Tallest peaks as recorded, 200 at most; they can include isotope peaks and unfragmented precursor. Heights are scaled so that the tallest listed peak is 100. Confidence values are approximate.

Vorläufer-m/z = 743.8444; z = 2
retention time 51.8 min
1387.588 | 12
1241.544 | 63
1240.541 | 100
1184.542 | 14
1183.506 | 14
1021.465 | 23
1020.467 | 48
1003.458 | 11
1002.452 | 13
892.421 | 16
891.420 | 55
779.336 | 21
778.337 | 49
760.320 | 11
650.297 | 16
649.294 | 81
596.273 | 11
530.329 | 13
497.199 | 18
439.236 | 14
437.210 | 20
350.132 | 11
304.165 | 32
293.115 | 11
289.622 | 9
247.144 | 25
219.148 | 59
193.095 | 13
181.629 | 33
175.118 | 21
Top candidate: VFGYEIEPDFDR, 0.99
Chemical formula: C69H95N15O22 | Theoretical neutral mass: 1485.6776 Da | Precursor error: -2.3 ppm | Explained intensity: 87% | Backbone bonds with an ion: 8 of 11 | Observed mass: 1485.674 Da | Residues whose order the peaks leave open: V1-F2, P8-D9, F10-D11
Fragment annotation:
m/z 1240.541: y10
m/z 649.294: y5
m/z 1241.544: y10 M+1
m/z 219.148: a2
m/z 891.420: y7
m/z 778.337: y6
m/z 1020.467: y8
m/z 304.165: b3
m/z 247.144: b2
m/z 1021.465: y8 M+1
m/z 779.336: y6 M+1
m/z 175.118: y1
m/z 437.210: y3
m/z 497.199: int. FGYE
m/z 892.421: y7 M+1
m/z 650.297: y5 M+1
m/z 1183.506: y9
m/z 1002.452: y8-H2O
m/z 760.320: y6-H2O
m/z 350.132: int. GYE
m/z 293.115: int. YE
m/z 596.273: b5
m/z 1003.458: y8-H2O M+1

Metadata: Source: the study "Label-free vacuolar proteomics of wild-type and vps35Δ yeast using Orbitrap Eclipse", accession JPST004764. Sample organism: Saccharomyces cerevisiae. The sample: strain: BY4741; material: isolated vacuoles; genotype: wild type; time: stationary phase. The protease used was trypsin. Spectra were acquired by HCD fragmentation; the instrument was Orbitrap Eclipse.